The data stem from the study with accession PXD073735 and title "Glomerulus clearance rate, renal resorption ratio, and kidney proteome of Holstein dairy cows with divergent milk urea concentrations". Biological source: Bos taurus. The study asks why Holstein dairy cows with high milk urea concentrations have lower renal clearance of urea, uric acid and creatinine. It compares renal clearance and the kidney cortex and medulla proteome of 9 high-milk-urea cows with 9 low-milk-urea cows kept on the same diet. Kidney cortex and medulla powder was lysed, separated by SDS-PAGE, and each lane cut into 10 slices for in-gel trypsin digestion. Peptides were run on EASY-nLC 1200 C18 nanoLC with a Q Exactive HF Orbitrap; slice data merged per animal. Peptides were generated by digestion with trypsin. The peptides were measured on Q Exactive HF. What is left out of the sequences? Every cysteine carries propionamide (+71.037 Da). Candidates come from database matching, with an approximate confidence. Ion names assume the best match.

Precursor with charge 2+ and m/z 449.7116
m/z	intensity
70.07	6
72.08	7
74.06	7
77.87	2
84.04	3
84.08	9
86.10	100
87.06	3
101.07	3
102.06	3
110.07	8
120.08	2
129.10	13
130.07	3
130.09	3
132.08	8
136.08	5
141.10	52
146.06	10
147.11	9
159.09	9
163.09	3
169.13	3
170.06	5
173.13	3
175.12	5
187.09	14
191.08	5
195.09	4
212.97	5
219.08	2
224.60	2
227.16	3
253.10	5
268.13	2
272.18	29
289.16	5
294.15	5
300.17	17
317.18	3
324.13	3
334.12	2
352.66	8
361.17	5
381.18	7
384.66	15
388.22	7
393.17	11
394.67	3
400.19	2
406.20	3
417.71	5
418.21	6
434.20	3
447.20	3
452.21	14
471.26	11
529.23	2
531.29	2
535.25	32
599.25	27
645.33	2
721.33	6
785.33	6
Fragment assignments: imm(K-NH3) 84.08; imm(L/I) 86.10; y1-H2O 129.10; y1-NH3 130.09; y1 147.11; imm(W) 159.09; internal M(ox)A 219.08; a2 272.18; y2 294.15; b2 300.17; y3-CH4SO 317.18; y6-CH4SO++ 361.17; y3 381.18; y6-NH3++ 384.66; y4-CH4SO 388.22; y6++ 393.17; precursor-CH4SO++ 417.71; y4-H2O 434.20; b3 447.20; y4 452.21; y5-CH4SO 535.25; y5 599.25; y6-CH4SO 721.33; y6 785.33
Candidates, best first: {"LWM(ox)ASM(ox)K": "99%"}
Elemental formula: C39H63N9O11S2 | Monoisotopic mass: 897.4088 Da | Precursor mass error: -0.2 ppm | Matched intensity: 60% | Backbone bonds with an ion: 6 of 6 | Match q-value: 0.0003 | Species: Bos taurus | Observed mass: 897.409 Da